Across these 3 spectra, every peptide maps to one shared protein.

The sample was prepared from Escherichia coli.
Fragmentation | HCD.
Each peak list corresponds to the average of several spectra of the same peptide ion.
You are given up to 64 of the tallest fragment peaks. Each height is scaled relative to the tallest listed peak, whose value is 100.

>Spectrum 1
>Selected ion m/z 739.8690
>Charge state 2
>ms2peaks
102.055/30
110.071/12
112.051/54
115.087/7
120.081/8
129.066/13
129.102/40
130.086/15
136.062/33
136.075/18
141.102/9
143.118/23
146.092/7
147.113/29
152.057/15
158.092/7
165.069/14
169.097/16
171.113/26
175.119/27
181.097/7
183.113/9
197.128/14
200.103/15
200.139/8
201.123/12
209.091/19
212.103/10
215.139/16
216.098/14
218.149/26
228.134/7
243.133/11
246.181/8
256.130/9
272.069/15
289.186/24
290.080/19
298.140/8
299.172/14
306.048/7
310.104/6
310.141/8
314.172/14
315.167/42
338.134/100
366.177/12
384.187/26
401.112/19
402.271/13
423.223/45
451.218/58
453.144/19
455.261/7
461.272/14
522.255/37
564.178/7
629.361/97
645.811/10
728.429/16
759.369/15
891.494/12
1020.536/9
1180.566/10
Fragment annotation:
y1 +K: 147.113
y2 +V: 246.181
y4 +SQ: 461.272
y6 +PA: 629.361
y7 +V: 728.429
y8 +Y: 891.494
y9 +E: 1020.536
y10 +C[Carbamidomethyl]: 1180.566
b2 +VA: 171.113
b3 +Q: 299.172
y1-H2O: 129.102
y1-NH3: 130.086
y11-H2O²⁺: 645.811
a2: 143.118
PAS internal: 256.130
SQV internal: 315.167
PASQ internal: 384.187
C[Carbamidomethyl]EY internal: 453.144
immonium E: 102.055
immonium Y: 136.075
Putative peptide: VAQC[Carbamidomethyl]EYVPASQVK (prob. 0.99)

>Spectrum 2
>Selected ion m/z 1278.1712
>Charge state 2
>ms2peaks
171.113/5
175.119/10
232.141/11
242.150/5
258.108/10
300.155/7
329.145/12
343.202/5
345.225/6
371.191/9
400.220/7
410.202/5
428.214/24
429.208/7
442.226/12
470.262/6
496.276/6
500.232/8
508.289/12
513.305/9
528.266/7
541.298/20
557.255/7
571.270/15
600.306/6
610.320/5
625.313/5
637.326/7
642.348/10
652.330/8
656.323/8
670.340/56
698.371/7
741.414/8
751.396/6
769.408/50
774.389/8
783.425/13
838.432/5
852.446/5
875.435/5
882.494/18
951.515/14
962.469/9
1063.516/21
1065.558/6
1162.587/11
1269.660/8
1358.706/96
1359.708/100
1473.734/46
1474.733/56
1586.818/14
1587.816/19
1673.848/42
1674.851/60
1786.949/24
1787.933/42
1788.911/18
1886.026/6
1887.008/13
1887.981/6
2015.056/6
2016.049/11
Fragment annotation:
y1 +R: 175.119
y2 +G: 232.141
y3 +L: 345.225
y4 +Y: 508.289
y5 +E: 637.326
y6 +H: 774.389
y7 +T: 875.435
y8 +S: 962.469
y9 +T: 1063.516
y10 +V: 1162.587
y12 +PV: 1358.706
y13 +D: 1473.734
y14 +I: 1586.818
y15 +S: 1673.848
y16 +I: 1786.949
y18 +EV: 2015.056
b2 +VA: 171.113
b3 +A: 242.150
b5 +GE: 428.214
b6 +I: 541.298
b7 +E: 670.340
b8 +V: 769.408
b9 +I: 882.494
b5-H2O: 410.202
b7-H2O: 652.330
b8-H2O: 751.396
b10-H2O: 951.515
a5: 400.220
a6: 513.305
a7: 642.348
a8: 741.414
p-NH3²⁺: 1269.660
AGE internal: 258.108
GEI internal: 300.155
AAGE internal: 329.145
AGEI internal: 371.191
y12 M+1: 1359.708
y13 M+1: 1474.733
y14 M+1: 1587.816
y15 M+1: 1674.851
y16 M+1: 1787.933
y16 M+2: 1788.911
y18 M+1: 2016.049
Putative peptide: VAAGEIEVISIDPVVTSTHEYLGR (prob. 0.99)

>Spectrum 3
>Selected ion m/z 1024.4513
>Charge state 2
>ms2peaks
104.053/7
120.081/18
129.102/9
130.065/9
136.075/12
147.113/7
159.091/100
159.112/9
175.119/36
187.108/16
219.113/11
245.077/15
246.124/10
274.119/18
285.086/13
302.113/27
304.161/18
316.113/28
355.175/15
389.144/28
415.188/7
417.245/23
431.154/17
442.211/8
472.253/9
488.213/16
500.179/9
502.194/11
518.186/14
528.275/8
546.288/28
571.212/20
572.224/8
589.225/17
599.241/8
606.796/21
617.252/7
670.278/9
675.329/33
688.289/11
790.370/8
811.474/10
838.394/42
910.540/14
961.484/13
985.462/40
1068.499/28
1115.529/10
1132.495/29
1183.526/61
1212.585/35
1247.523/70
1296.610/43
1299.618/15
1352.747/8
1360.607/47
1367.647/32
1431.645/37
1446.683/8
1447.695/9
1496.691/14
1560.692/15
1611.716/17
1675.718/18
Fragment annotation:
y1 +R: 175.119
y2 +E: 304.161
y3 +L: 417.245
y4 +E: 546.288
y5 +E: 675.329
y6 +Y: 838.394
y7 +F: 985.462
y8 +M[Oxidation]: 1132.495
y9 +D: 1247.523
y10 +L: 1360.607
y11 +A: 1431.645
y12 +E: 1560.692
y13 +D: 1675.718
b2 +VS: 187.108
b4 +WD: 488.213
b5 +E: 617.252
b6 +A: 688.289
y4-H2O: 528.275
y8-CH4SO: 1068.499
y9-CH4SO: 1183.526
y10-CH4SO: 1296.610
y11-CH4SO: 1367.647
y12-CH4SO: 1496.691
y13-CH4SO: 1611.716
b3-H2O: 355.175
b5-H2O: 599.241
b6-H2O: 670.278
a2: 159.112
DE internal: 245.077
SW-CO internal: 246.124
SW internal: 274.119
WD internal: 302.113
DEA internal: 316.113
SWD internal: 389.144
WDE internal: 431.154
WDEA internal: 502.194
SWDE internal: 518.186
immonium M: 104.053
immonium F: 120.081
immonium Y: 136.075
immonium W: 159.091
Putative peptide: VSWDEALDM[Oxidation]FYEELER (prob. 0.99)

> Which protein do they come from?
Trimethylamine-N-oxide reductase 1 (torA, P33225).

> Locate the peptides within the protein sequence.
VSWDEALDMFYEELER (129-144), VAAGEIEVISIDPVVTSTHEYLGR (258-281), VAQCEYVPASQVK (835-847).

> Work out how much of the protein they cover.
Out of 848 residues, 53; that is 6%.